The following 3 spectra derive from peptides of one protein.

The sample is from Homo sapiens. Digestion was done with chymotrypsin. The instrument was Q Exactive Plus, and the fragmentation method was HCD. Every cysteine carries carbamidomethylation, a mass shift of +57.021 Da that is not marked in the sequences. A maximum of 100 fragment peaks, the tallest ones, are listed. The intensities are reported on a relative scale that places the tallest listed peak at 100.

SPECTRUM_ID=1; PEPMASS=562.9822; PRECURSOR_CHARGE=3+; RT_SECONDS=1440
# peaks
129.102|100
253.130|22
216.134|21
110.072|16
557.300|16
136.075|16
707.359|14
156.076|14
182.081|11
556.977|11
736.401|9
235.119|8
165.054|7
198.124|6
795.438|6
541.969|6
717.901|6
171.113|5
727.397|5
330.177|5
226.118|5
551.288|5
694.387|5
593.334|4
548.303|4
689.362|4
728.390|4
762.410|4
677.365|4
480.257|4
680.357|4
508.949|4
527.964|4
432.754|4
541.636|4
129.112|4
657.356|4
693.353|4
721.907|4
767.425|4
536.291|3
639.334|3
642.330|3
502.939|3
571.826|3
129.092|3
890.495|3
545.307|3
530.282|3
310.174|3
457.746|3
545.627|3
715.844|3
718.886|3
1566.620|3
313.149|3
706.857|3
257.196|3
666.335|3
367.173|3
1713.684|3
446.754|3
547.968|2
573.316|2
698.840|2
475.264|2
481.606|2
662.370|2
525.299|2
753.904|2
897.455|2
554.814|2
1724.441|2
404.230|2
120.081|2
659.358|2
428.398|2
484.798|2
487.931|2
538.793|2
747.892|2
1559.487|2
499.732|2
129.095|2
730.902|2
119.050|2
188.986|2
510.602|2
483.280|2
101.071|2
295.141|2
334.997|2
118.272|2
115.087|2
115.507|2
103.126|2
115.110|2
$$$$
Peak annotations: y1 (156.08), y2 (253.13), y3 (367.17), y4 (480.26), y5 (593.33), y6 (694.39), y7 (795.44), y10^2+ (571.83), y13^2+ (736.40), b2 (216.13), b3 (330.18), b5 (545.31), b8^2+ (446.75), b13^2+ (717.90), y2-18 (235.12), y6-17 (677.37), y8-18^2+ (457.75), y13-18^2+ (727.40), b2-18 (198.12), b3-17 (313.15), b10-18^2+ (538.79), p-18^3+ (556.98), p-17^3+ (557.30), H immonium (110.07)
Sequence: SKNSKPIHTTILNPH [almost certain, 99%]

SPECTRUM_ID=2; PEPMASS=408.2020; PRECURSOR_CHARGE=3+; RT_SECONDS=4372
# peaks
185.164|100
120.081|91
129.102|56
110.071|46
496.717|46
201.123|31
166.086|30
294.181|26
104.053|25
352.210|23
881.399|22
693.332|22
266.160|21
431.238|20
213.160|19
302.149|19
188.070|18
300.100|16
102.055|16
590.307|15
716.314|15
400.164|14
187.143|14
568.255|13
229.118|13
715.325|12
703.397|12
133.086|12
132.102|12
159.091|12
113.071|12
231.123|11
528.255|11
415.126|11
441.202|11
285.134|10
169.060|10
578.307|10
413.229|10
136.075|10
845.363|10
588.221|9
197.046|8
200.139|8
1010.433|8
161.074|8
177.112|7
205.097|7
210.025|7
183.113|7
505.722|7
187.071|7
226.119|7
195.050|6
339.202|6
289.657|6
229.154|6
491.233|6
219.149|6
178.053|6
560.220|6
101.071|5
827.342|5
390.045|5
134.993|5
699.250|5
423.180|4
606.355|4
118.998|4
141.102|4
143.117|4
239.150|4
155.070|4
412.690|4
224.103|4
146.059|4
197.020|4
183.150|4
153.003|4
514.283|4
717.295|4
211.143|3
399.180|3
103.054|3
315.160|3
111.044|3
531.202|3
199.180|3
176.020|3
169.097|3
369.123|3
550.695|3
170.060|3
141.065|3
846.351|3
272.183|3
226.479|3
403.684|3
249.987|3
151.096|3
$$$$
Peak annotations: y1 (166.09), y2 (294.18), y3 (431.24), y4 (578.31), y4^2+ (289.66), y5 (693.33), y6^2+ (412.69), y7 (881.40), y7^2+ (441.20), y8 (1010.43), y8^2+ (505.72), b2 (213.16), y3-18 (413.23), y6-18^2+ (403.68), y8-18^2+ (496.72), a2 (185.16), internal EG-18 (169.06), internal EG (187.07), internal VE-28 (201.12), internal VE (229.12), internal HK (266.16), internal FH (285.13), internal DFH (400.16), internal DFHK (528.26), internal MDFH (531.20), E immonium (102.06), M immonium (104.05), H immonium (110.07), F immonium (120.08)
Sequence: LVEGMDFHKF [almost certain, 99%]

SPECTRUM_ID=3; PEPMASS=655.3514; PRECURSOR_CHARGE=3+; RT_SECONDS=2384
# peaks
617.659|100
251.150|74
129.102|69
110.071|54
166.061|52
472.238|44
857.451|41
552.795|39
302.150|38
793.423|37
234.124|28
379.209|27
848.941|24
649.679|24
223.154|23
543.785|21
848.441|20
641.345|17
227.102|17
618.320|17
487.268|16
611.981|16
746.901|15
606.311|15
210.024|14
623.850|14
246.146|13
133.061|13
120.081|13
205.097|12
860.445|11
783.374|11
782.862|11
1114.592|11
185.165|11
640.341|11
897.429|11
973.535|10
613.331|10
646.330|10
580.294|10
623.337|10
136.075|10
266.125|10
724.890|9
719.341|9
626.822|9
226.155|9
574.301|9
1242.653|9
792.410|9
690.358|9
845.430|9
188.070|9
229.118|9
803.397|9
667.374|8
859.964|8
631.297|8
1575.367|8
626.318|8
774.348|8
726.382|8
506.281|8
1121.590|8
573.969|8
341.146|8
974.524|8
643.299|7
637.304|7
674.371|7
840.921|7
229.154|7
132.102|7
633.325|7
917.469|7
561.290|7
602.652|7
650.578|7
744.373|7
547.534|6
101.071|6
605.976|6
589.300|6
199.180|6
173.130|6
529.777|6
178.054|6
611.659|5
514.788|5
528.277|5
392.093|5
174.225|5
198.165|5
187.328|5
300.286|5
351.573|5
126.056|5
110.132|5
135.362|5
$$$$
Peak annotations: y1 (132.10), y2 (246.15), y4 (472.24), y9 (1121.59), y11^2+ (667.37), y12^2+ (724.89), y13^2+ (793.42), y14^2+ (857.45), y15^3+ (617.66), b2 (251.15), b3 (379.21), b5 (631.30), b6 (744.37), b10^2+ (626.32), b12^2+ (746.90), b14^2+ (859.96), y2-17 (229.12), y9-17^2+ (552.80), y14-18^2+ (848.44), y14-17^2+ (848.94), y15-17^2+ (917.47), b6-18 (726.38), a2 (223.15), p-17^3+ (649.68), internal PEN (341.15), Q immonium (101.07), H immonium (110.07), b10^2+ iso1 (626.82)
Sequence: IHQHDIVHRDLKPENL [almost certain, 99%]

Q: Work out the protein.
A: Calcium/calmodulin-dependent protein kinase type II subunit gamma (CAMK2G, Q13555).

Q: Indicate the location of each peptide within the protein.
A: IHQHDIVHRDLKPENL (127-142), LVEGMDFHKF (468-477), SKNSKPIHTTILNPH (484-498).

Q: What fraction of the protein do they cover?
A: 41 of 558 residues; coverage 7%.